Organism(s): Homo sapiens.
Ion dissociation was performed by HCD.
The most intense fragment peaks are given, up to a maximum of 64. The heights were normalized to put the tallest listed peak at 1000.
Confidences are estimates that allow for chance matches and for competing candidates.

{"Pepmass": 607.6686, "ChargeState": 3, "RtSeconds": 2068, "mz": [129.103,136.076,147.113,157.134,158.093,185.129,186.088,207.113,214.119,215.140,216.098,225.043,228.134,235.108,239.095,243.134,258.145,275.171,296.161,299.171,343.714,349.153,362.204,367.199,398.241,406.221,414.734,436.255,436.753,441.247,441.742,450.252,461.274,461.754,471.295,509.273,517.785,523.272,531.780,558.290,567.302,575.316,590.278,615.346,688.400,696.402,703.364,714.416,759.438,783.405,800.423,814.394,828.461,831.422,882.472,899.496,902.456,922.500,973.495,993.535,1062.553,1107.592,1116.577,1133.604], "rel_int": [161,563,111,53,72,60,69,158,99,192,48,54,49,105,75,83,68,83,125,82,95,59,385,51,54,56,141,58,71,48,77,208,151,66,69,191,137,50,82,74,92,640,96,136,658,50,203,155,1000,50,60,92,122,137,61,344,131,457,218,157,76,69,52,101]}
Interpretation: KKVDGSVNAYAINVSQK
Probability correct: 99%
Alternatives: -
Modifications: none; Calculated monoisotopic mass: 1819.9792 Da; Error: +2.6 ppm; Share of listed intensity explained: 78%; Backbone bonds with an ion: 13 of 16; Protein: U4/U6.U5 small nuclear ribonucleoprotein 27 kDa protein (SNRNP27, Q8WVK2); Protein's organism: Homo sapiens; Measured neutral mass: 1819.984 Da
Fragment assignments: 129.103 is b2^2; 136.076 is Y immonium; 147.113 is y1; 157.134 is int. AI-CO; 158.093 is int. NA-CO; 185.129 is int. AI; 186.088 is int. NA; 207.113 is int. AY-CO; 214.119 is int. VN; 216.098 is int. SQ; 228.134 is int. IN; 235.108 is int. AY; 258.145 is y2-NH3; 275.171 is y2; 299.171 is b6-H2O^2; 349.153 is int. NAY; 362.204 is y3; 398.241 is int. AINV; 406.221 is b8-NH3^2; 414.734 is b8^2; 441.247 is b9-H2O^2; 441.742 is b9-NH3^2; 450.252 is b9^2; 461.274 is y4; 461.754 is y8^2; 471.295 is b4; 523.272 is b10-NH3^2; 531.780 is b10^2; 558.290 is y5-NH3; 567.302 is b11^2; 575.316 is y5; 615.346 is b6; 688.400 is y6; 696.402 is b7-H2O; 714.416 is b7; 759.438 is y7; 828.461 is b8; 882.472 is b9-NH3; 899.496 is b9; 922.500 is y8; 993.535 is y9; 1062.553 is b10; 1107.592 is y10; 1116.577 is b11-NH3; 1133.604 is b11